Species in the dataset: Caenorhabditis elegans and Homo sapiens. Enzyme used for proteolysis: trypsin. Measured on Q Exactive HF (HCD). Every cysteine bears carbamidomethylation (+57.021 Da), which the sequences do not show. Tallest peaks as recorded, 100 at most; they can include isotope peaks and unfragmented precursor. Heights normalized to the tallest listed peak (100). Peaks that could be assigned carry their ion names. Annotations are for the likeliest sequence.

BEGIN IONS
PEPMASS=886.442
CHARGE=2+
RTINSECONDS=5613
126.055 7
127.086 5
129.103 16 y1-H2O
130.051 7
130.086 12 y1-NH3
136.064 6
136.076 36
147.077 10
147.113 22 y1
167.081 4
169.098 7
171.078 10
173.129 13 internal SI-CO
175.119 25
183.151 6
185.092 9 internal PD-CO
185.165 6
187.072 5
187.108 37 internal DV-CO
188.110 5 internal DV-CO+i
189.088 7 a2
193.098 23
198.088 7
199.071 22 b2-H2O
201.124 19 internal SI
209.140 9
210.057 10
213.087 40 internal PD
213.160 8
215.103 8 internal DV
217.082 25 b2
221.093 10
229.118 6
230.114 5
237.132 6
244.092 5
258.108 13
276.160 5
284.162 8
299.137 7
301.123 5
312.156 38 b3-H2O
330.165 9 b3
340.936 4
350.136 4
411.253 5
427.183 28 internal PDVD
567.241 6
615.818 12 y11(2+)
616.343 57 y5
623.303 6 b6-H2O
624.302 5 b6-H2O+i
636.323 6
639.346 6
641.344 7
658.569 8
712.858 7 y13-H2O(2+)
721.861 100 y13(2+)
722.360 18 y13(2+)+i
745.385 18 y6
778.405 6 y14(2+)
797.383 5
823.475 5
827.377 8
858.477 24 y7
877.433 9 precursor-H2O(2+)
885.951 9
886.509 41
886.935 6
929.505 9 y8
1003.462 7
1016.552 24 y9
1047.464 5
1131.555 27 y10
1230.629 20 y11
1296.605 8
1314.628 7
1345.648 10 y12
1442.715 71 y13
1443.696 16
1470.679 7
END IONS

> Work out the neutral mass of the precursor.
Result 1770.869 Da; calc: (m/z − 1.00728) × 2.

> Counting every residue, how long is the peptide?
16 residues in total.

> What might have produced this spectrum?
ESIPDVDSALEPTRDK
How sure: secure, 99%

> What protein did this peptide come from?
Dynein light intermediate chain (dli-1, G5ED34, Caenorhabditis elegans), residues 323 to 338.